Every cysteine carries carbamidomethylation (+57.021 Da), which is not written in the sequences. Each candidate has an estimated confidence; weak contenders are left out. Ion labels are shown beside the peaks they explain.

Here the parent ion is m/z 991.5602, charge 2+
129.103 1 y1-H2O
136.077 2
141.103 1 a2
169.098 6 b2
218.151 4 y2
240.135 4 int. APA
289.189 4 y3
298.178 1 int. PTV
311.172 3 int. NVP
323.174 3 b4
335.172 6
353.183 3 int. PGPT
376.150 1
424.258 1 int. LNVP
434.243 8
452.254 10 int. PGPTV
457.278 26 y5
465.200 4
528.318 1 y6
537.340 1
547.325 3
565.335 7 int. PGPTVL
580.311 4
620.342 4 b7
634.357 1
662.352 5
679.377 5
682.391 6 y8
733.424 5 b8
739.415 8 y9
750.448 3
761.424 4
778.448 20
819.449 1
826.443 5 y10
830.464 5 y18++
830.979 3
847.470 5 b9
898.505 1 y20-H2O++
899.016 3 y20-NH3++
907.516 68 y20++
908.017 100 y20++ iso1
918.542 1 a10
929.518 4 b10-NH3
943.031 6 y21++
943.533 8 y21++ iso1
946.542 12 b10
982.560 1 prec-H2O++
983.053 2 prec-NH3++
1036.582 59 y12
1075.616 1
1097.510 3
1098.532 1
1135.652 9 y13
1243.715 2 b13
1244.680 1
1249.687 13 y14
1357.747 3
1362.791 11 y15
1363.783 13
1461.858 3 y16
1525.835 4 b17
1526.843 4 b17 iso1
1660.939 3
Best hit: PAPGPTVLNVPLSGPGAPAAAK, probability 99%
Mods: none
Molecular formula: C90H148N24O26
Share of listed intensity explained: 81%
Protein match: snRNA-activating protein complex subunit 4 (SNAPC4, Q5SXM2)
Location: 941-962
Species: Homo sapiens

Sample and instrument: The sample originates from Homo sapiens. Proteins were proteolysed with trypsin. The peptide ions were fragmented by HCD.